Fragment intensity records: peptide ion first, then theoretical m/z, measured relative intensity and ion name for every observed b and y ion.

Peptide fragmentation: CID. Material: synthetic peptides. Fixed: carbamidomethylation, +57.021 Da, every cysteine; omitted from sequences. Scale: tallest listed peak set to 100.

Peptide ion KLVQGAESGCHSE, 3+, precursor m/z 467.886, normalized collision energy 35
mz: 148.06 | RelativeIntensity: 11 | ann: y1
mz: 235.09 | RelativeIntensity: 8 | ann: y2
mz: 242.19 | RelativeIntensity: 4 | ann: b2
mz: 263.67 | RelativeIntensity: 8 | ann: b5++
mz: 266.59 | RelativeIntensity: 3 | ann: y4++
mz: 295.11 | RelativeIntensity: 9 | ann: y5++
mz: 299.19 | RelativeIntensity: 55 | ann: b6++
mz: 338.62 | RelativeIntensity: 51 | ann: y6++
mz: 341.25 | RelativeIntensity: 17 | ann: b3
mz: 363.71 | RelativeIntensity: 29 | ann: b7++
mz: 372.15 | RelativeIntensity: 8 | ann: y3
mz: 403.14 | RelativeIntensity: 22 | ann: y7++
mz: 407.23 | RelativeIntensity: 30 | ann: b8++
mz: 435.74 | RelativeIntensity: 24 | ann: b9++
mz: 438.66 | RelativeIntensity: 14 | ann: y8++
mz: 469.31 | RelativeIntensity: 3 | ann: b4
mz: 515.75 | RelativeIntensity: 7 | ann: b10++
mz: 526.33 | RelativeIntensity: 29 | ann: b5
mz: 531.20 | RelativeIntensity: 9 | ann: y10++
mz: 532.18 | RelativeIntensity: 43 | ann: y4
mz: 580.74 | RelativeIntensity: 11 | ann: y11++
mz: 584.28 | RelativeIntensity: 5 | ann: b11++
mz: 589.20 | RelativeIntensity: 41 | ann: y5
mz: 597.37 | RelativeIntensity: 29 | ann: b6
mz: 627.80 | RelativeIntensity: 70 | ann: b12++
mz: 637.28 | RelativeIntensity: 100 | ann: y12++
mz: 676.24 | RelativeIntensity: 45 | ann: y6
mz: 726.41 | RelativeIntensity: 24 | ann: b7
mz: 805.28 | RelativeIntensity: 16 | ann: y7
mz: 813.45 | RelativeIntensity: 3 | ann: b8

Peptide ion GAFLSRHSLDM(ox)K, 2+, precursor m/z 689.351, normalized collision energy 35
mz: 276.13 | RelativeIntensity: 6 | ann: b3
mz: 294.15 | RelativeIntensity: 32 | ann: y2
mz: 409.18 | RelativeIntensity: 3 | ann: y3
mz: 542.78 | RelativeIntensity: 23 | ann: b10++
mz: 551.79 | RelativeIntensity: 6 | ann: y9++
mz: 609.29 | RelativeIntensity: 10 | ann: y5
mz: 616.30 | RelativeIntensity: 35 | ann: b11++
mz: 625.32 | RelativeIntensity: 35 | ann: y10++
mz: 632.35 | RelativeIntensity: 16 | ann: b6
mz: 660.84 | RelativeIntensity: 3 | ann: y11++
mz: 746.35 | RelativeIntensity: 6 | ann: y6
mz: 769.41 | RelativeIntensity: 10 | ann: b7
mz: 856.44 | RelativeIntensity: 6 | ann: b8
mz: 969.53 | RelativeIntensity: 13 | ann: b9
mz: 989.48 | RelativeIntensity: 6 | ann: y8
mz: 1084.55 | RelativeIntensity: 100 | ann: b10
mz: 1231.59 | RelativeIntensity: 3 | ann: b11

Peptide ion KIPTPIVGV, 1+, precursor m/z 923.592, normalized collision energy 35
mz: 274.18 | RelativeIntensity: 3 | ann: y3
mz: 440.29 | RelativeIntensity: 5 | ann: b4
mz: 484.31 | RelativeIntensity: 54 | ann: y5
mz: 585.36 | RelativeIntensity: 2 | ann: y6
mz: 650.42 | RelativeIntensity: 8 | ann: b6
mz: 682.41 | RelativeIntensity: 100 | ann: y7
mz: 749.49 | RelativeIntensity: 27 | ann: b7
mz: 795.50 | RelativeIntensity: 18 | ann: y8
mz: 806.51 | RelativeIntensity: 10 | ann: b8

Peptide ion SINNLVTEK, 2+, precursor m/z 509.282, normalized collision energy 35
mz: 147.11 | RelativeIntensity: 1 | ann: y1
mz: 201.12 | RelativeIntensity: 19 | ann: b2
mz: 276.16 | RelativeIntensity: 3 | ann: y2
mz: 315.17 | RelativeIntensity: 3 | ann: b3
mz: 377.20 | RelativeIntensity: 34 | ann: y3
mz: 409.22 | RelativeIntensity: 11 | ann: y7++
mz: 429.21 | RelativeIntensity: 2 | ann: b4
mz: 465.77 | RelativeIntensity: 3 | ann: y8++
mz: 476.27 | RelativeIntensity: 19 | ann: y4
mz: 542.29 | RelativeIntensity: 8 | ann: b5
mz: 589.36 | RelativeIntensity: 7 | ann: y5
mz: 641.36 | RelativeIntensity: 11 | ann: b6
mz: 703.40 | RelativeIntensity: 11 | ann: y6
mz: 742.41 | RelativeIntensity: 1 | ann: b7
mz: 817.44 | RelativeIntensity: 100 | ann: y7
mz: 871.45 | RelativeIntensity: 1 | ann: b8

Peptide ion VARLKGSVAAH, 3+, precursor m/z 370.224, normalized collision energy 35
mz: 156.08 | RelativeIntensity: 55 | ann: y1
mz: 171.11 | RelativeIntensity: 8 | ann: b2
mz: 199.11 | RelativeIntensity: 4 | ann: y4++
mz: 227.11 | RelativeIntensity: 10 | ann: y2
mz: 242.63 | RelativeIntensity: 4 | ann: y5++
mz: 271.14 | RelativeIntensity: 4 | ann: y6++
mz: 284.70 | RelativeIntensity: 39 | ann: b5++
mz: 298.15 | RelativeIntensity: 33 | ann: y3
mz: 313.21 | RelativeIntensity: 29 | ann: b6++
mz: 327.21 | RelativeIntensity: 14 | ann: b3
mz: 335.19 | RelativeIntensity: 4 | ann: y7++
mz: 356.73 | RelativeIntensity: 18 | ann: b7++
mz: 391.73 | RelativeIntensity: 4 | ann: y8++
mz: 397.22 | RelativeIntensity: 33 | ann: y4
mz: 406.26 | RelativeIntensity: 16 | ann: b8++
mz: 440.30 | RelativeIntensity: 14 | ann: b4
mz: 441.78 | RelativeIntensity: 16 | ann: b9++
mz: 469.78 | RelativeIntensity: 67 | ann: y9++
mz: 477.30 | RelativeIntensity: 49 | ann: b10++
mz: 484.25 | RelativeIntensity: 14 | ann: y5
mz: 505.30 | RelativeIntensity: 100 | ann: y10++
mz: 541.27 | RelativeIntensity: 53 | ann: y6
mz: 568.39 | RelativeIntensity: 37 | ann: b5
mz: 625.41 | RelativeIntensity: 6 | ann: b6
mz: 712.45 | RelativeIntensity: 2 | ann: b7

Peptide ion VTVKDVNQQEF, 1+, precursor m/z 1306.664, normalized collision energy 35
mz: 423.19 | RelativeIntensity: 3 | ann: y3
mz: 428.29 | RelativeIntensity: 2 | ann: b4
mz: 543.31 | RelativeIntensity: 10 | ann: b5
mz: 551.25 | RelativeIntensity: 4 | ann: y4
mz: 642.38 | RelativeIntensity: 36 | ann: b6
mz: 665.29 | RelativeIntensity: 9 | ann: y5
mz: 756.43 | RelativeIntensity: 19 | ann: b7
mz: 764.36 | RelativeIntensity: 5 | ann: y6
mz: 879.38 | RelativeIntensity: 7 | ann: y7
mz: 884.48 | RelativeIntensity: 35 | ann: b8
mz: 1007.48 | RelativeIntensity: 54 | ann: y8
mz: 1012.54 | RelativeIntensity: 51 | ann: b9
mz: 1106.55 | RelativeIntensity: 50 | ann: y9
mz: 1141.58 | RelativeIntensity: 100 | ann: b10
mz: 1207.60 | RelativeIntensity: 10 | ann: y10